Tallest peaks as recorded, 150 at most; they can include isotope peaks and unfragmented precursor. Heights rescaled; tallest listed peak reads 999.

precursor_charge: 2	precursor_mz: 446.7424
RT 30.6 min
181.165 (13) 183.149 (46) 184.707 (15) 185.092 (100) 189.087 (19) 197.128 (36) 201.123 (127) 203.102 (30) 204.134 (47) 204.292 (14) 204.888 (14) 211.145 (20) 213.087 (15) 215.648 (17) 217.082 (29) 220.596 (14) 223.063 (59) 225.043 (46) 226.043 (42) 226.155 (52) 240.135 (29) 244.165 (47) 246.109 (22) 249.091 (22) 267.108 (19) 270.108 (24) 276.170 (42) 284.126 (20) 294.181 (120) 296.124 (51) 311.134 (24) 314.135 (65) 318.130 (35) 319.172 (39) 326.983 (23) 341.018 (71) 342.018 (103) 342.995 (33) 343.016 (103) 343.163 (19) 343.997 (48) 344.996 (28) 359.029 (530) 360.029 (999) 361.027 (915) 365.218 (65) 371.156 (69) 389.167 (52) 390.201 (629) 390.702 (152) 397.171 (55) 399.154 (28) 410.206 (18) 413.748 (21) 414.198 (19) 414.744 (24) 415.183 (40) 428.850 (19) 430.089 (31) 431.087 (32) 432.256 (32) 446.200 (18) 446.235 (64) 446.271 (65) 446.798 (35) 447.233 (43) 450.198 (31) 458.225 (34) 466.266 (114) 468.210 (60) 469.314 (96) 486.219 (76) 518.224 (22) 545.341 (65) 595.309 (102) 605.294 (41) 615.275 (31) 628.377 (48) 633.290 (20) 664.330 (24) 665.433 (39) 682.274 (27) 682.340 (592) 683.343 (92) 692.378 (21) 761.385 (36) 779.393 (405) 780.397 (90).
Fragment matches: y7++ (390.201) | y6 (682.340) | y7 (779.393) | y7++ isotope (390.702) | y2 (294.181) | y4 (466.266) | y5 (595.309) | y6 isotope (683.343) | y7 isotope (780.397) | internal PSETA (486.219) | internal PSE (314.135) | y3 (365.218) | internal SETA (389.167) | internal PSE-H2O (296.124) | a2 (183.149) | y2-H2O (276.170) | internal PSET (415.183) | y7-H2O (761.385) | internal SET (318.130) | y6-H2O (664.330) | b2 (211.145) | internal PSETAF (633.290)
Best hit: IPSETAFK
Estimated confidence: very strong
Chemical formula: C41H65N9O13; Monoisotopic mass: 891.4702 Da; Intensity explained: 37%; Source protein: magnesium chelatase (bchH-3, H2VFJ9); Residues: 887-894; Residues the ladder does not order: F7-K8

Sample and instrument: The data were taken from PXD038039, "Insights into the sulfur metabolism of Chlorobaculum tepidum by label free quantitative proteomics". The sample derives from Chlorobaculum tepidum TLS. The proteins were cleaved with trypsin. The fragments were produced by HCD.